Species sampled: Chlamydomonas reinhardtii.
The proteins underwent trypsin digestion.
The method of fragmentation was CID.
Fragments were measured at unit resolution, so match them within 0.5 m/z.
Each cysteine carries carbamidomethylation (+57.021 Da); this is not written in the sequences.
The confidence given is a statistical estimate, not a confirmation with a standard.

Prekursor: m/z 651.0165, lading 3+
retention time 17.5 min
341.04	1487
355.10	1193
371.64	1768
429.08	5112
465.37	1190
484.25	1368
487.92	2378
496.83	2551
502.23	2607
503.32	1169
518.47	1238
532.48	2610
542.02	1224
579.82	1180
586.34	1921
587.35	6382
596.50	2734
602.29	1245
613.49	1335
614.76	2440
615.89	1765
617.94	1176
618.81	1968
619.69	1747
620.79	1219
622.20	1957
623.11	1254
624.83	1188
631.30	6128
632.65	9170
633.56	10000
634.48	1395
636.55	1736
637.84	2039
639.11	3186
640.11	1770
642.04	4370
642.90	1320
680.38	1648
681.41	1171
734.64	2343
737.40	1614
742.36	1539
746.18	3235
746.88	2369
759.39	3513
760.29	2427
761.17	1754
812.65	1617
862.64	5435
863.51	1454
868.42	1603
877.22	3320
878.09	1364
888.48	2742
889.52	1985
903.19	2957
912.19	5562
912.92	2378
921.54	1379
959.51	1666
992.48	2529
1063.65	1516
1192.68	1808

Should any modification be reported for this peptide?
No, nothing to report.

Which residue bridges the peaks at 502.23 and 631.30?
Gap: 129.07 | Match: glutamate (E) | Residue mass: 129.04

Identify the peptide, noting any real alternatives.
VVERPVGPSAAEQEAQRK [0.99]

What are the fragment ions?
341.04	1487 [?]
355.10	1193 [?]
371.64	1768 [?]
429.08	5112 [?]
465.37	1190 [?]
484.25	1368 [b4]
487.92	2378 [b10-H2O²⁺]
496.83	2551 [b10²⁺]
502.23	2607 [y4]
503.32	1169 [y4 M+1]
518.47	1238 [?]
532.48	2610 [b11²⁺]
542.02	1224 [?]
579.82	1180 [?]
586.34	1921 [?]
587.35	6382 [?]
596.50	2734 [?]
602.29	1245 [?]
613.49	1335 [?]
614.76	2440 [?]
615.89	1765 [?]
617.94	1176 [?]
618.81	1968 [?]
619.69	1747 [?]
620.79	1219 [?]
622.20	1957 [?]
623.11	1254 [?]
624.83	1188 [?]
631.30	6128 [y5]
632.65	9170 [?]
633.56	10000 [?]
634.48	1395 [?]
636.55	1736 [y12²⁺]
637.84	2039 [?]
639.11	3186 [?]
640.11	1770 [?]
642.04	4370 [?]
642.90	1320 [?]
680.38	1648 [b6]
681.41	1171 [?]
734.64	2343 [y14²⁺]
737.40	1614 [b7]
742.36	1539 [y6-NH3]
746.18	3235 [?]
746.88	2369 [?]
759.39	3513 [y6]
760.29	2427 [?]
761.17	1754 [?]
812.65	1617 [y15²⁺]
862.64	5435 [?]
863.51	1454 [?]
868.42	1603 [?]
877.22	3320 [y16²⁺]
878.09	1364 [?]
888.48	2742 [y7]
889.52	1985 [y7 M+1]
903.19	2957 [b17²⁺]
912.19	5562 [?]
912.92	2378 [?]
921.54	1379 [b9]
959.51	1666 [y8]
992.48	2529 [b10]
1063.65	1516 [?]
1192.68	1808 [b12]

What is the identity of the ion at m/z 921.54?
The annotation at m/z 921.54 is b9, which stands for the first 9 residues (VVERPVGPS), charge 1+.

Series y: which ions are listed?
y4, y5, y6, y7, y8, y12, y14, y15 and y16.